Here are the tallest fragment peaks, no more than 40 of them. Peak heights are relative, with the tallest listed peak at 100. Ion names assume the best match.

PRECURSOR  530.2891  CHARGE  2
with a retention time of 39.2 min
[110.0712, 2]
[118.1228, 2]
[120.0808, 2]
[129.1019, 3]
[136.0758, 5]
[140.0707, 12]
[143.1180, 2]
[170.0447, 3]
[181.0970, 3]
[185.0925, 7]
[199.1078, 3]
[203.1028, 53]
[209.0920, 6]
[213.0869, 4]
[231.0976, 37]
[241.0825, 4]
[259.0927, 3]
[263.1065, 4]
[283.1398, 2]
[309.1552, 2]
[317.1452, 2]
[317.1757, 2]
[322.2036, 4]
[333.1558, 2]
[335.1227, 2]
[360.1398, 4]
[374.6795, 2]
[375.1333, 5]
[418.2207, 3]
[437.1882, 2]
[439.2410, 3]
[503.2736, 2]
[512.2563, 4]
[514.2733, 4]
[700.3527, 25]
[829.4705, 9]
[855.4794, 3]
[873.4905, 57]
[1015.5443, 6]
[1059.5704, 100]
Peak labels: 503.2736 y4; 829.4705 y7 +AVR; 231.0976 b2 +TE; 855.4794 b8; 213.0869 b2-H2O; 203.1028 a2; 1059.5704 prec
Ranked matches:
#1 TEAVRAARW, 0.90
Modifications: none
Theoretical neutral mass: 1058.5621 Da
Mass error: +1.4 ppm
Explained intensity: 52%
Species: Homo sapiens
Measured neutral mass: 1058.564 Da
Residues whose order the peaks leave open: T1-E2, A3-R5, A6-R8

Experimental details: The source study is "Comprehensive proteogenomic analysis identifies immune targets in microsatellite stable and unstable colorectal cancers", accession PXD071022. The biological material was derived from Homo sapiens. Recorded for this sample: material: primary tumor tissue (sigmoid colon); clinical group: colon adenocarcinoma; extract: HLA class I peptides (W6/32 immunoprecipitation). Enzyme field: none; sample not digested. Note that the instrument was Orbitrap Ascend.